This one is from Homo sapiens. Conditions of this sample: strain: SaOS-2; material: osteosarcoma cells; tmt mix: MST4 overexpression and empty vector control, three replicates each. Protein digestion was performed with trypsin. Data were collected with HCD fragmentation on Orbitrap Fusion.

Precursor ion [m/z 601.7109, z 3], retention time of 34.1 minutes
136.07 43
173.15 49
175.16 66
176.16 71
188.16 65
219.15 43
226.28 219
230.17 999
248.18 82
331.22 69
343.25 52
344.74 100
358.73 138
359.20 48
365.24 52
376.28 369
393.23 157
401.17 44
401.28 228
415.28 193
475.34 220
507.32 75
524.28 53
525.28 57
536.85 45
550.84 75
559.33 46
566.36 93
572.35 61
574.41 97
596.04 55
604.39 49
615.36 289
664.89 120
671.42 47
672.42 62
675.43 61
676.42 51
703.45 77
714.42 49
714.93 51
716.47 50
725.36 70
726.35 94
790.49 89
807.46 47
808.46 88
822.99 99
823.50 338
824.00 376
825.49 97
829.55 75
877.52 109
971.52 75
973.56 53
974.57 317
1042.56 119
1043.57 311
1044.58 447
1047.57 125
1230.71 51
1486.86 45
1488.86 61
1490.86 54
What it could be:
1. (tmt)-EK(tmt)LPSSEVVK(tmt) [99%]
PTMs: a TMT 6/10/11-plex tag on the N-terminus, a TMT 6/10/11-plex tag on K2 and a TMT 6/10/11-plex tag on K10; Formula: C73[13C]12H146N15[15N]3O23; Theoretical neutral mass: 1802.1122 Da; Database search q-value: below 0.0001; From protein: TRAF-interacting protein with FHA domain-containing protein A (TIFA, Q96CG3); Residues: 39-48; Species: Homo sapiens; Order taken from the database: E1-K2
Fragment annotation: 376.28 is y1 | 475.34 is y2 | 574.41 is y3 | 703.45 is y4 | 790.49 is y5 | 877.52 is y6 | 974.57 is y7 | 716.47 is b2 | 358.73 is b2^2 | 829.55 is b3 | 415.28 is b3^2 | 507.32 is b5^2 | 550.84 is b6^2 | 615.36 is b7^2 | 664.89 is b8^2 | 714.42 is b9^2 | 331.22 is a1 | 596.04 is prec-NH3^3 | 230.17 is cleaved tag